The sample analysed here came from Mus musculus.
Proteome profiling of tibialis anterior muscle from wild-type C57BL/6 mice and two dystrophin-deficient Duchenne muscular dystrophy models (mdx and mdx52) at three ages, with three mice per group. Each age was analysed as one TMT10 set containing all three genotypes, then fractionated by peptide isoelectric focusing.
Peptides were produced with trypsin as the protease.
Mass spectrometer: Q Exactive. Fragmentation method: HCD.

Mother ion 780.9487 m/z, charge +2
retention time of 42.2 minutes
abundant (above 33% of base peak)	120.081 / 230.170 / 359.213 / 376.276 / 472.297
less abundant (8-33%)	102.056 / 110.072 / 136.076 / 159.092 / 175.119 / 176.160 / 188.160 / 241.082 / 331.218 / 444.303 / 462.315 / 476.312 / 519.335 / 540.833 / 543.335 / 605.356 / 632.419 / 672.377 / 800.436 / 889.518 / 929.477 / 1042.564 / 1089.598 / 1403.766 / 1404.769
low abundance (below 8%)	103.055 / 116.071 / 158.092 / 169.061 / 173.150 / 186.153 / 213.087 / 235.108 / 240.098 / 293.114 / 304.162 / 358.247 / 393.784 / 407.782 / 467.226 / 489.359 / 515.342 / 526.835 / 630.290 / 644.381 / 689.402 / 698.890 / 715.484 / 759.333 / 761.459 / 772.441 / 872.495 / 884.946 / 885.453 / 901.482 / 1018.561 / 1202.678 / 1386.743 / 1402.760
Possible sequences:
  [+229.1629]-ELAEQELE[+14.0157]K[+229.1629], probability 90%
Modifications: a TMT 6/10/11-plex tag on the N-terminus, methylation on E8 and a TMT 6/10/11-plex tag on K9; Formula: C63[13C]8H119N13[15N]2O23; Calculated monoisotopic mass: 1559.8812 Da; Intensity explained: 58%; Source protein: Plectin (Plec, Q9QXS1); Order taken from the database: none
What each peak is: 376.276 is y1; 519.335 is y2; 632.419 is y3; 761.459 is y4; 889.518 is y5; 1018.561 is y6; 1089.598 is y7; 1202.678 is y8; 359.213 is b1; 472.297 is b2; 543.335 is b3; 672.377 is b4; 800.436 is b5; 929.477 is b6; 1042.564 is b7; 872.495 is y5-NH3; 331.218 is a1; 444.303 is a2; 515.342 is a3; 644.381 is a4; 901.482 is a6; 772.441 is precursor-NH3^2+; 102.056 is Imm-E; 230.170 is tag ion